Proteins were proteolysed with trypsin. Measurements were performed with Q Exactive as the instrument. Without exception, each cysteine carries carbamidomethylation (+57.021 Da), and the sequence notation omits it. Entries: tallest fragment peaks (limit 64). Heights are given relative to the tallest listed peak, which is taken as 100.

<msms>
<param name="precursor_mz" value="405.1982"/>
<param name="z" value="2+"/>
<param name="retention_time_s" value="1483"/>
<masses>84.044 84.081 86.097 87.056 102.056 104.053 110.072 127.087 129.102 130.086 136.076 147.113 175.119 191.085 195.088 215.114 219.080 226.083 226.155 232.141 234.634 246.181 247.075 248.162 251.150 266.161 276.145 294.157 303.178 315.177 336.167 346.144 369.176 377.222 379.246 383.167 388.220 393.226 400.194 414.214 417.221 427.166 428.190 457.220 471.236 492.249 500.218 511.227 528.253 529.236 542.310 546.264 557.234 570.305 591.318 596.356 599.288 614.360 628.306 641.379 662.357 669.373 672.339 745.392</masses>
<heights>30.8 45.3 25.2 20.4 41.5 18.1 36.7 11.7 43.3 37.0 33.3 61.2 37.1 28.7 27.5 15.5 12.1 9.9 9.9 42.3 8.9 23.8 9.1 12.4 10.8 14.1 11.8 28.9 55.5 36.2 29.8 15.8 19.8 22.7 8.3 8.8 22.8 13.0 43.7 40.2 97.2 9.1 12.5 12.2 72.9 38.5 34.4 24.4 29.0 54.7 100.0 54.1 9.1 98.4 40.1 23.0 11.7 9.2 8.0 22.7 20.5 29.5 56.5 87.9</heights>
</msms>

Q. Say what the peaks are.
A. y1 +K (147.113); y2 +V (246.181); y3 +M (377.222); y4 +D (492.249); y5 +V (591.318); y6 +A (662.357); b2 +M[+15.9949]A (219.080); y1-H2O (129.102); y1-NH3 (130.086); b4-CH4SO (369.176); b5-CH4SO (500.218); b6-CH4SO (599.288); a2 (191.085); Imm-K-NH3 (84.081); Imm-M (104.053)

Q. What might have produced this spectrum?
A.
* M[+15.9949]AVDMVK (0.99)
Further peaks fit a co-eluting peptide: YIHGVVENAGR [z=3] - y1 (175.119); y2 (232.141); y3 (303.178); b3 (414.214); y4 (417.221); b4 (471.236); y5 (546.264); b5 (570.305); b6 (669.373)